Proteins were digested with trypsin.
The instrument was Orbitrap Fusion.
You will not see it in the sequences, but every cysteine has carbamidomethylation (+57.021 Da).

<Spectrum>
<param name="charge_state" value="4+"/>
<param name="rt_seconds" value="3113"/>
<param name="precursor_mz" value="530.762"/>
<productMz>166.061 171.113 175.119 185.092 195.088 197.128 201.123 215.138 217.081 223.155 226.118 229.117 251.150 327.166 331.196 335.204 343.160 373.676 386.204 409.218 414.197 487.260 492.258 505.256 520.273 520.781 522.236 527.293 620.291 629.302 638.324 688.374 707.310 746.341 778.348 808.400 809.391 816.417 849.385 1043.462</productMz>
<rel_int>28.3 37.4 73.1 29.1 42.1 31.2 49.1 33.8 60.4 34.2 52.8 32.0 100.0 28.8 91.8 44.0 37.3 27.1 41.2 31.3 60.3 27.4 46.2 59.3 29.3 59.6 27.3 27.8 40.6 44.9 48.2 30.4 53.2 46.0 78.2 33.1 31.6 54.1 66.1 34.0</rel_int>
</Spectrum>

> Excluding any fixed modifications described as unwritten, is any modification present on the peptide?
Yes, this peptide has deamidation on N16.

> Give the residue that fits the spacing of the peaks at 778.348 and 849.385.
The difference is 71.037, which corresponds to alanine (A), residue mass 71.037.

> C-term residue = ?
That is arginine (R).

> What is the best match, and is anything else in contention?
IHGTTQPQTIGHAASN(deam)GCIR
Confidence in the match: 99%

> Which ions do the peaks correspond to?
171.113 = int. IG; 175.119 = y1; 195.088 = int. HG; 197.128 = int. TI-18; 215.138 = int. TI; 223.155 = a2; 226.118 = int. QP; 251.150 = b2; 327.166 = int. TQP; 409.218 = b4; 492.258 = b5-18; 505.256 = y4; 522.236 = y10^2; 629.302 = y12^2; 638.324 = b6; 707.310 = y6; 778.348 = y7; 808.400 = b16^2; 849.385 = y8; 1043.462 = y10

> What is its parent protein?
ErfK/YbiS/YcfS/YnhG family protein/Tat domain protein (SPO0438, Q5LWA4, Ruegeria pomeroyi), residues 144 to 163.

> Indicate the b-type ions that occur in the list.
b2, b4, b6 and b16.

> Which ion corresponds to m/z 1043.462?
The peak at m/z 1043.462 is assigned to y10, which represents the last 10 residues (GHAASNGCIR), charge 1+.

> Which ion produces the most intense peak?
For m/z 251.150, the assignment is b2: the first 2 residues (IH), charge 1+.